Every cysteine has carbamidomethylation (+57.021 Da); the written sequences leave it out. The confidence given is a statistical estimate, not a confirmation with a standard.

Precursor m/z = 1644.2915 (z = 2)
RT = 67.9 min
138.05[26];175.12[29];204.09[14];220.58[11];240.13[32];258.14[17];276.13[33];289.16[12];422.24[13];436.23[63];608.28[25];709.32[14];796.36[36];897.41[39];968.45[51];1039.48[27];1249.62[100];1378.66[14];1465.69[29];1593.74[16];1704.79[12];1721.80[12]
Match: GSLFQVASLQDCFLQQSEPLAATSTGDFNR
Match confidence: secure, 99%
Chemical formula: C142H219N39O49S
Mass error: +3.6 ppm
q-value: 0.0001
Observed mass: 3286.568 Da
Labelled peaks:
138.05[26] = n/a;175.12[29] = y1;204.09[14] = n/a;220.58[11] = n/a;240.13[32] = b3-H2O;258.14[17] = b3;276.13[33] = internal-FQ;289.16[12] = y2;422.24[13] = n/a;436.23[63] = y3;608.28[25] = y5;709.32[14] = y6;796.36[36] = y7;897.41[39] = y8;968.45[51] = y9;1039.48[27] = y10;1249.62[100] = y12;1378.66[14] = y13;1465.69[29] = y14;1593.74[16] = y15;1704.79[12] = y16-NH3;1721.80[12] = y16

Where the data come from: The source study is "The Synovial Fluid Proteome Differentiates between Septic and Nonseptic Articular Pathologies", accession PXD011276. The sample comes from Equus caballus. Sample conditions: material: synovial fluid; health: healthy; collection: post mortem, abattoir; extract: ProteoMiner low-abundance protein enrichment, on-bead tryptic digest. Digestion protease: trypsin. The measurements were made on Q Exactive.